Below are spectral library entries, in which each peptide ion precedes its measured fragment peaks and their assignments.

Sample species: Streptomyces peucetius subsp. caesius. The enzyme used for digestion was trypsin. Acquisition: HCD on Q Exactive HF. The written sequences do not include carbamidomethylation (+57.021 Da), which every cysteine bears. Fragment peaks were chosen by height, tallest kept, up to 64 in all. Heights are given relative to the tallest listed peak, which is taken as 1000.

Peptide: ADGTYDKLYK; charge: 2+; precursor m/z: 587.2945
<84.081, 879> [Imm-K-NH3]
<86.097, 313> [Imm-L/I]
<101.072, 141>
<103.040, 85>
<107.035, 103>
<113.071, 152>
<115.087, 258>
<129.067, 209>
<129.102, 1000> [y1-H2O]
<130.086, 592> [y1-NH3]
<130.719, 104>
<131.082, 248>
<136.076, 799> [Imm-Y]
<141.066, 763>
<143.082, 155>
<147.113, 777> [y1]
<155.082, 130>
<159.076, 625> [a2]
<171.077, 192>
<175.120, 434>
<179.049, 418>
<185.093, 125>
<186.123, 225>
<187.071, 591> [b2]
<198.088, 111>
<198.525, 97>
<200.104, 116>
<201.129, 116>
<224.719, 181>
<224.745, 172>
<228.097, 270>
<244.094, 238> [b3]
<258.145, 127>
<281.121, 106>
<292.132, 197>
<299.136, 163>
<301.518, 149>
<310.176, 381> [y2]
<315.892, 111>
<327.130, 160> [b4-H2O]
<412.179, 110>
<415.228, 142> [y6^2]
<423.261, 168> [y3]
<465.751, 174> [y7^2]
<485.255, 281> [y8-H2O^2]
<494.261, 207> [y8^2]
<494.757, 106>
<520.276, 290> [internal-YDKL]
<542.770, 128> [y9-H2O^2]
<551.357, 194> [y4]
<569.343, 128>
<646.382, 125>
<660.328, 115>
<666.381, 169> [y5]
<742.408, 295>
<745.447, 179>
<785.361, 121>
<818.459, 111>
<829.438, 714> [y6]
<841.393, 141>
<846.392, 166> [b8-H2O]
<987.507, 228> [y8]
Est. probability: 99%

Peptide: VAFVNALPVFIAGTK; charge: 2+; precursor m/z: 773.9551
<120.081, 1000> [Imm-F]
<120.091, 29>
<129.103, 41> [y1-H2O]
<143.118, 126> [a2]
<169.097, 46>
<169.134, 63> [internal-PV-CO]
<171.113, 340> [b2]
<175.118, 34>
<186.088, 59> [internal-NA]
<191.118, 46> [internal-AF-CO]
<197.128, 113> [internal-PV]
<214.118, 83> [internal-VN]
<219.113, 65> [internal-AF]
<219.149, 231> [internal-FV-CO]
<223.108, 38>
<224.074, 29>
<224.101, 60>
<240.135, 38>
<245.165, 33>
<247.144, 78> [internal-FV]
<273.160, 267>
<285.156, 149> [internal-VNA]
<299.172, 75> [internal-NAL]
<301.493, 28>
<301.526, 27>
<305.183, 80> [y3]
<318.181, 406> [b3]
<332.198, 42> [internal-FIA]
<339.165, 27>
<344.197, 199> [internal-PVF]
<353.220, 34>
<356.191, 31>
<361.185, 68> [internal-FVN]
<376.220, 228> [y4]
<387.203, 38>
<389.254, 56>
<429.287, 61>
<432.223, 105> [internal-AFVN]
<457.281, 137> [internal-LPVF]
<458.236, 26>
<486.233, 39>
<489.305, 112> [y5]
<500.323, 31>
<503.261, 63>
<514.264, 86> [b5-NH3]
<528.319, 104> [internal-PVFIA]
<557.306, 44>
<585.306, 29> [b6-NH3]
<599.331, 26>
<602.330, 47> [b6]
<636.371, 156> [y6]
<641.403, 31>
<642.367, 29>
<668.373, 41>
<686.389, 34>
<814.479, 55> [y8-H2O]
<832.311, 30>
<832.493, 823> [y8]
<874.456, 27>
<945.577, 206> [y9]
<989.471, 36>
<1016.615, 142> [y10]
<1130.659, 296> [y11]
<1229.726, 87> [y12]
Est. probability: 99%

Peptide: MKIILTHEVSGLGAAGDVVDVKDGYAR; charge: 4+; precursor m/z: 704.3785
<197.129, 100>
<199.179, 163> [internal-II-CO]
<201.122, 100>
<215.121, 111>
<227.174, 126> [internal-II]
<230.114, 118>
<242.149, 98> [internal-LGA]
<243.116, 115> [b2-NH3]
<244.093, 210> [internal-AGD]
<244.130, 94> [internal-KD]
<260.143, 431> [b2]
<267.109, 107> [internal-HE]
<270.181, 238>
<301.514, 306>
<313.149, 128>
<315.131, 116> [internal-AAGD]
<315.167, 107> [internal-SGLG]
<372.151, 144>
<373.225, 382> [b3]
<404.720, 223> [y7^2]
<419.257, 107> [b7^2]
<439.230, 111>
<466.241, 963> [y4]
<481.238, 107> [internal-LTHE]
<483.775, 134> [b8^2]
<486.309, 130> [b4]
<511.763, 223> [y9^2]
<542.272, 112>
<561.303, 149> [y10^2]
<569.330, 107>
<581.266, 638> [y5]
<594.319, 143>
<647.321, 203> [y12^2]
<660.895, 117>
<682.844, 290> [y13^2]
<690.388, 176> [b13^2]
<707.411, 240>
<709.363, 613> [y6]
<739.699, 112>
<746.869, 270> [y15^2]
<784.393, 140>
<808.430, 615> [y7]
<829.385, 144>
<832.917, 122>
<837.466, 105>
<862.269, 94>
<898.472, 142>
<900.415, 316>
<901.406, 121>
<912.488, 171>
<923.463, 1000> [y8]
<950.538, 159>
<995.506, 122> [b20-NH3^2]
<999.480, 126>
<1022.527, 794> [y9]
<1023.735, 104>
<1121.592, 289> [y10]
<1237.614, 116>
<1270.629, 111>
<1293.655, 417> [y12]
<1364.686, 175> [y13]
<1365.662, 146>
<1492.735, 145> [y15]
<1944.527, 142>
Est. probability: 99%

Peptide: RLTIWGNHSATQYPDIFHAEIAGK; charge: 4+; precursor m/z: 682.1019
<204.135, 184> [y2]
<209.103, 99> [internal-HA]
<213.086, 191> [internal-PD]
<241.155, 77>
<275.172, 167> [y3]
<285.136, 87> [internal-FH]
<288.119, 137>
<301.508, 149>
<326.172, 82> [internal-PDI]
<327.131, 98>
<345.141, 124>
<363.200, 162> [y7^2]
<369.177, 128>
<388.254, 89> [y4]
<412.220, 84>
<430.228, 237>
<436.730, 63> [y8^2]
<440.214, 163>
<451.229, 71> [internal-HAEI]
<458.226, 102>
<467.252, 65>
<475.768, 135>
<484.323, 106> [b4]
<489.765, 67> [b8^2]
<490.270, 83> [b8^2 isotope]
<493.277, 74> [y9^2]
<509.307, 82>
<510.777, 64>
<517.292, 66> [y5]
<524.774, 72> [b9-NH3^2]
<533.283, 90> [b9^2]
<559.797, 85> [b10-H2O^2]
<568.804, 93> [b10^2]
<575.301, 85>
<582.285, 113>
<588.336, 203> [y6]
<599.312, 132> [y11^2]
<610.319, 234> [b11-H2O^2]
<619.326, 118> [b11^2]
<627.836, 91>
<633.305, 62>
<636.328, 71>
<674.347, 169> [b12-H2O^2]
<674.848, 181> [b12-NH3^2]
<695.369, 139>
<725.399, 231> [y7]
<727.421, 72> [b6]
<735.330, 79>
<737.377, 157>
<750.881, 64>
<764.884, 95> [b13^2]
<765.387, 98> [b13^2 isotope]
<783.477, 73>
<841.469, 349> [b7]
<870.926, 117> [b15^2]
<872.451, 148> [y8]
<882.391, 68>
<884.443, 140>
<905.511, 1000>
<946.459, 76>
<947.461, 88>
<998.522, 91>
<1190.635, 105>
<1197.617, 183> [y11]
Est. probability: 99%

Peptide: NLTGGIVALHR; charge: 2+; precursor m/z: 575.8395
<84.045, 56>
<86.097, 726> [Imm-L/I]
<104.053, 88>
<110.072, 117> [Imm-H]
<120.081, 104>
<121.044, 47>
<129.102, 62>
<129.366, 55>
<136.076, 61>
<138.092, 55>
<141.067, 54>
<141.103, 54>
<143.118, 206> [internal-GI-CO]
<153.066, 80>
<155.118, 112>
<158.093, 48> [y1-NH3]
<171.077, 669>
<171.113, 56> [internal-GI]
<175.119, 316> [y1]
<183.112, 211>
<200.139, 1000> [a2]
<211.109, 88> [b2-NH3]
<216.098, 85> [internal-TGG]
<218.150, 59>
<219.080, 595>
<228.135, 390> [b2]
<243.134, 63>
<247.076, 263>
<282.146, 64>
<300.151, 46>
<301.185, 52> [a3]
<301.510, 153>
<304.096, 363>
<311.171, 86> [b3-H2O]
<312.179, 56> [y2]
<319.198, 109>
<329.183, 81> [b3]
<386.880, 55>
<406.231, 86>
<425.261, 63> [y3]
<484.275, 59>
<493.262, 214>
<496.300, 237> [y4]
<514.800, 57>
<595.369, 381> [y5]
<596.360, 56>
<606.345, 154>
<708.454, 60> [y6]
<717.377, 106>
<721.866, 53>
<735.388, 361>
<765.466, 159> [y7]
<822.494, 573> [y8]
<905.496, 346>
<923.541, 669> [y9]
<942.268, 51>
<965.544, 52>
Est. probability: 99%